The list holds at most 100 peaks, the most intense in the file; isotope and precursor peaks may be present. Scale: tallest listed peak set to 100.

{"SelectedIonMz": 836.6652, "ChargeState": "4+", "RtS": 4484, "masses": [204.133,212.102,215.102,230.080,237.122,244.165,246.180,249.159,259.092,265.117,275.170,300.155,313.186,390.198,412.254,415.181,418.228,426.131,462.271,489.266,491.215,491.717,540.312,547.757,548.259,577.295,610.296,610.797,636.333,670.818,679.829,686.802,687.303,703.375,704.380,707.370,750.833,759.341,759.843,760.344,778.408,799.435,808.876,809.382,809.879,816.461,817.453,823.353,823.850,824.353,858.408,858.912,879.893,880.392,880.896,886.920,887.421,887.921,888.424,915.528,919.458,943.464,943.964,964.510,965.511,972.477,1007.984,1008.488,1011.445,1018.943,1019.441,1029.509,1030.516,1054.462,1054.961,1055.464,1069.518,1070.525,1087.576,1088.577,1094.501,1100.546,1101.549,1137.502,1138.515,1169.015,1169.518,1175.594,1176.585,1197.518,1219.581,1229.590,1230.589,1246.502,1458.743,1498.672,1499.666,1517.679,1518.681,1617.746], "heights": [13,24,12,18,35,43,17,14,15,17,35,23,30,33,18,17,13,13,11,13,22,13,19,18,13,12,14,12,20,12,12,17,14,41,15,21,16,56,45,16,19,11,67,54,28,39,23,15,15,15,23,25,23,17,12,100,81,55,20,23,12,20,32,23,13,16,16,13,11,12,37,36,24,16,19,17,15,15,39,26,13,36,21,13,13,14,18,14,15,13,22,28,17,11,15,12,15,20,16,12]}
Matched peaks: 204.133 [y2 +GK]; 275.170 [y3 +A]; 390.198 [y4 +D]; 489.266 [y5 +V]; 636.333 [y6 +F]; 707.370 [y7 +A]; 778.408 [y8 +A]; 1029.509 [y11 +GGH]; 1100.546 [y12 +A]; 1229.590 [y13 +Q(deam)]; 1517.679 [y15 +C(cam)Q]; 759.341 [y15²⁺]; 808.876 [y16²⁺ +V]; 858.408 [y17²⁺ +V]; 886.920 [y18²⁺ +G]; 943.464 [y19²⁺ +I]; 1007.984 [y20²⁺ +E]; 313.186 [b3 +IAQ]; 412.254 [b4 +V]; 540.312 [b5 +Q]; 703.375 [b6 +Y]; 816.461 [b7 +L]; 915.528 [b8 +V]; 1087.576 [b10 +DG]; 1458.743 [b13 +LEE]; 670.818 [y14-NH3²⁺]; 1499.666 [y15-H2O]; 750.833 [y15-NH3²⁺]; 799.435 [b7-NH3]; 215.102 [VD internal]; 259.092 [EE internal]; 300.155 [GLE internal]; 415.181 [DGLE internal]; 704.380 [b6 13C]; 759.843 [y15²⁺ 13C]; 760.344 [y15²⁺ 13C2]; 809.382 [y16²⁺ 13C]; 809.879 [y16²⁺ 13C2]; 858.912 [y17²⁺ 13C]; 887.421 [y18²⁺ 13C]; 887.921 [y18²⁺ 13C2]; 888.424 [y18²⁺ 13C3]; 943.964 [y19²⁺ 13C]; 1008.488 [y20²⁺ 13C]; 1030.516 [y11 13C]; 1088.577 [b10 13C]; 1101.549 [y12 13C]; 1230.589 [y13 13C]; 1518.681 [y15 13C]
Best candidate: IAQVQYLVDGLEEIGVVC(cam)QQ(deam)AGGHAAFVDAGK [very high]
PTMs: carbamidomethylation on C18 and deamidation on Q20
Elemental formula: C147H231N39O48S
Theoretical neutral mass: 3342.6554 Da
Explained intensity: 62%
Order not shown by the fragments: I1-Q3, D9-G10, L11-E12, C18-Q19, G22-H24, G31-K32

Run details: The peptides result from digestion with trypsin. Acquired on Orbitrap Fusion Lumos with HCD.